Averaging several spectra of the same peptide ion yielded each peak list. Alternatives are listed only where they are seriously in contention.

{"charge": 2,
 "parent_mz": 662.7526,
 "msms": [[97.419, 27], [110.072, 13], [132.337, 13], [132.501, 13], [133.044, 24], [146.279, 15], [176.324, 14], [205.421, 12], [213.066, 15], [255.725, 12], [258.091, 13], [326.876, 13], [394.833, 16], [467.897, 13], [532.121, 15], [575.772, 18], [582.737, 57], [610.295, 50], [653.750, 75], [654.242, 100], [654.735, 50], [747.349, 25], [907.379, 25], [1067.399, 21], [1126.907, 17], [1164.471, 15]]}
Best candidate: C[+57.0215]PC[+57.0215]C[+57.0215]HGSQYR
Posterior probability: 0.99
Formula: C51H77N19O17S3 | Explained intensity: 69% | Bonds covered: 5 of 9 | Residues whose order the peaks leave open: G6-R10
Peak annotations: 610.295: y5+ | 747.349: y6+ | 907.379: y7+ | 1067.399: y8+ | 1164.471: y9+ | 582.737: y9++ | 258.091: b2+ | 133.044: a1+ | 653.750: precursor-H2O++ | 654.242: precursor-NH3++ | 110.072: Imm-H | 654.735: precursor-NH3++ iso1

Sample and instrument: Organism(s): Escherichia coli. Ions fragmented via HCD.